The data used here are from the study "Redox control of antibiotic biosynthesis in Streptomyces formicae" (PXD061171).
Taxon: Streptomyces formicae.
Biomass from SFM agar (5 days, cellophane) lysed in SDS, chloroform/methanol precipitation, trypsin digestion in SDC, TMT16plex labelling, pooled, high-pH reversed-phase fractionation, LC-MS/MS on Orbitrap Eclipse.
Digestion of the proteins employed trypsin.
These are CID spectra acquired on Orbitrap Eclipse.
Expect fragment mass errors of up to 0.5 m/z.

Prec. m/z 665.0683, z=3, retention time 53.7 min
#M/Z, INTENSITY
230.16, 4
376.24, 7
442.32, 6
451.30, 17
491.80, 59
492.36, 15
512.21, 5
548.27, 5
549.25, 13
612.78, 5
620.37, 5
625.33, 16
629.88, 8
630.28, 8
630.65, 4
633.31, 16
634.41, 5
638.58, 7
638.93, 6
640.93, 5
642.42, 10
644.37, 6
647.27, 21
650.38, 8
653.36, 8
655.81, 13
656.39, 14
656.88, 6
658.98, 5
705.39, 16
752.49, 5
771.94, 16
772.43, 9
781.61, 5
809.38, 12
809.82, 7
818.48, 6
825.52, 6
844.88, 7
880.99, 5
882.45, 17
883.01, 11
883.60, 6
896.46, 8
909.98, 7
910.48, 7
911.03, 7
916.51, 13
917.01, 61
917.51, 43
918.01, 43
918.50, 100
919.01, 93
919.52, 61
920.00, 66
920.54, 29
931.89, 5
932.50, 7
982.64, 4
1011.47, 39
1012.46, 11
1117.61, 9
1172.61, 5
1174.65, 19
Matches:
* [TMTpro]-ANYTAADVK[TMTpro]K[TMTpro]	0.99
PTMs: a TMTpro tag on the N-terminus, a TMTpro tag on K9 and a TMTpro tag on K10 | Calculated mass: 1992.1826 Da | Cleavages seen: 8 of 9 | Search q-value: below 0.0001 | Organism: Streptomyces formicae | Precursor neutral mass: 1992.183 Da
Explained peaks: 376.24 b1, 451.30 y1, 491.80 y3^2+, 620.37 y6^2+, 625.33 a3, 653.36 b3, 752.49 y8^2+, 771.94 b9^2+, 809.38 y9^2+, 825.52 b5, 896.46 b6, 982.64 y3, 1011.47 b7, 1012.46 b7 isotope